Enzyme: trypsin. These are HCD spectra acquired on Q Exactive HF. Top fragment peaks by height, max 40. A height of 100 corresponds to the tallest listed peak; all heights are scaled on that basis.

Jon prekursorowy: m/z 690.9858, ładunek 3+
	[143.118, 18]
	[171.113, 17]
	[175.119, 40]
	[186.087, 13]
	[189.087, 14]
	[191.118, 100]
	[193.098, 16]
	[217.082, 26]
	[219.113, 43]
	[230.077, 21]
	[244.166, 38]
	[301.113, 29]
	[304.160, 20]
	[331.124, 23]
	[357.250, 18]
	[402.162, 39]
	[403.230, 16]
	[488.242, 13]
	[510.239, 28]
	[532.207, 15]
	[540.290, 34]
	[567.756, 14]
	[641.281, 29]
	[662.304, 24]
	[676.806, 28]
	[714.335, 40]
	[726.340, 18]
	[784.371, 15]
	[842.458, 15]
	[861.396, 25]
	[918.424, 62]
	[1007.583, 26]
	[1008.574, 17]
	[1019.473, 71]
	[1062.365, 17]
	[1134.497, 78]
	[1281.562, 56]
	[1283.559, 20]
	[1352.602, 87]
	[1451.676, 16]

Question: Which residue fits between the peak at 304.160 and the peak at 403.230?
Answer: Gap of 99.070 observed, consistent with residue mass 99.068 for valine (V).

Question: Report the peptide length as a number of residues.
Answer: 18 amino acid residues.

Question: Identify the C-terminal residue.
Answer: Arginine [R].

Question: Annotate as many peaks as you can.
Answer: 175.12 -> y1, 304.16 -> y2, 403.23 -> y3, 540.29 -> y4, 714.34 -> y5, 861.40 -> y6, 918.42 -> y7, 1019.47 -> y8, 510.24 -> y8++, 1134.50 -> y9, 567.76 -> y9++, 1281.56 -> y10, 641.28 -> y10++, 1352.60 -> y11, 676.81 -> y11++, 1451.68 -> y12, 726.34 -> y12++, 219.11 -> b2, 532.21 -> b5-NH3, 191.12 -> a2, 143.12 -> internal-AV-CO, 171.11 -> internal-AV, 186.09 -> internal-NA, 189.09 -> internal-TD-CO, 217.08 -> internal-TD, 230.08 -> internal-DN, 301.11 -> internal-DNA, 331.12 -> internal-TDN, 402.16 -> internal-TDNA

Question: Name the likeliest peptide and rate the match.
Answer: AFTDNAVAFDTGFC[Propionamide]HVER
ID confidence: 0.90
Other contenders: -

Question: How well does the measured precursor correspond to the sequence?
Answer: By calculation the m/z is 690.9828, which means an error of +4.4 ppm.

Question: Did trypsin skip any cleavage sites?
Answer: None present.

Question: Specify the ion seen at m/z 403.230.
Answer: Identity of m/z 403.230: y3 - the last 3 residues (VER), charge 1+.

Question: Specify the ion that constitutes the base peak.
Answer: The m/z 191.118 peak is a2, meaning the first 2 residues (AF), charge 1+, minus CO.